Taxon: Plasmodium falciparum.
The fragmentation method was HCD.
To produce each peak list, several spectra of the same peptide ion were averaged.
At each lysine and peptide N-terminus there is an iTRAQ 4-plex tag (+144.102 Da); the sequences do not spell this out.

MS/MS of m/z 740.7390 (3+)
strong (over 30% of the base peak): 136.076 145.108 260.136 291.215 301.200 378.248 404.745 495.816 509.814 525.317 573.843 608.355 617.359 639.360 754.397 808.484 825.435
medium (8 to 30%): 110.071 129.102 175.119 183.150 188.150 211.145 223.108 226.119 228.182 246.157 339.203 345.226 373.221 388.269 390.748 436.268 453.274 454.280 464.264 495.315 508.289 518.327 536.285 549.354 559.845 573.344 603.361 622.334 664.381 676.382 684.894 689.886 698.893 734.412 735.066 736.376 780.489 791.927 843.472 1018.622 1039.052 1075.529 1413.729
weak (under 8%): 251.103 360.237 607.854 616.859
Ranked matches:
1. DIYKPIQSYANNFSK (99%)
Modifications: only the fixed ones | Formula: C94[13C]9H158N23[15N]3O28 | Bonds covered: 14 of 14 | Order taken from the database: none
Ion assignments:
immonium Y 136.076
whole tag 145.108
internal PI-CO 183.150
internal PI 211.145
internal SY-CO 223.108
internal SY 251.103
b1+ 260.136
y1+ 291.215
internal PIQ 339.203
a2+ 345.226
y2-H2O+ 360.237
b2+ 373.221
y2+ 378.248
b4++ 404.745
internal YK 436.268
b5++ 453.274
a3+ 508.289
b6++ 509.814
y3+ 525.317
b3+ 536.285
internal IYK 549.354
b7++ 573.843
b8-H2O++ 608.355
b8++ 617.359
y4-NH3+ 622.334
y4+ 639.360
b9-H2O++ 689.886
b9++ 698.893
b10++ 734.412
precursor-NH3+++ 735.066
y5-NH3+ 736.376
a4+ 780.489
b4+ 808.484
b6+ 1018.622